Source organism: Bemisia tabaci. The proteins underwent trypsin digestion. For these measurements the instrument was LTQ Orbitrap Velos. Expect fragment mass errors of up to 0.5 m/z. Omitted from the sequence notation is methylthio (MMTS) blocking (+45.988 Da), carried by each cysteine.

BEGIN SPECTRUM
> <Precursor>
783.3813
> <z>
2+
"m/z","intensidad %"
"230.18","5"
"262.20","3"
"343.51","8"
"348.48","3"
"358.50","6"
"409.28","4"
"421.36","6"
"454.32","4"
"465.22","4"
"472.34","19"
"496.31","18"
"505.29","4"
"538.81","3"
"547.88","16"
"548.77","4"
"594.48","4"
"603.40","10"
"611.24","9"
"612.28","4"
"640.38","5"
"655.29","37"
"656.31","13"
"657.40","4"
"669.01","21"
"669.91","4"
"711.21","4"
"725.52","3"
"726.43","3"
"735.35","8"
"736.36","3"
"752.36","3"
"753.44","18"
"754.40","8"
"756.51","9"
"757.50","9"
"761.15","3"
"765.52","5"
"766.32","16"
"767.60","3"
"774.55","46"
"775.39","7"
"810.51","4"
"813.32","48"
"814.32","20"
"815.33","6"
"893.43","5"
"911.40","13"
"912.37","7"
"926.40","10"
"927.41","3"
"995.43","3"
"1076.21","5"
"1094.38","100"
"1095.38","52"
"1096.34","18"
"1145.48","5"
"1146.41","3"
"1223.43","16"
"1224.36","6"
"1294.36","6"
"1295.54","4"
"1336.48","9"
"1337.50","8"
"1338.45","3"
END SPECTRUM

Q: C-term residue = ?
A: It is arginine (R).

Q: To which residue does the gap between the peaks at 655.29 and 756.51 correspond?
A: Spacing 101.22 -> threonine (T), residue mass 101.05.

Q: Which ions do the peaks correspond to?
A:
* 655.29 = y5
* 756.51 = y6 +T
* 813.32 = y7 +G
* 926.40 = y8 +I
* 1094.38 = y10 +PA
* 547.88 = y10(2+)
* 1223.43 = y11 +E
* 1336.48 = y12 +I
* 669.01 = y12(2+)
* 230.18 = b2 +TQ
* 472.34 = b4 +IE
* 640.38 = b6 +PA
* 753.44 = b7 +I
* 810.51 = b8 +G
* 911.40 = b9 +T
* 1145.48 = b11 +PH
* 603.40 = y11-18(2+)
* 454.32 = b4-18
* 735.35 = b7-18
* 893.43 = b9-18
* 774.55 = prec-18(2+)
* 656.31 = y5 M+1
* 754.40 = b7 M+1
* 814.32 = y7 M+1
* 912.37 = b9 M+1
* 927.41 = y8 M+1
* 1095.38 = y10 M+1
* 1146.41 = b11 M+1
* 1224.36 = y11 M+1
* 1337.50 = y12 M+1

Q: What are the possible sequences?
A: TQIEPAIGTPHCPR
Posterior probability: 0.99

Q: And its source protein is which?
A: Chitin-binding type-2 domain-containing protein (BEMITA_LOCUS8947, A0A9P0AEP4), residues 87 to 100.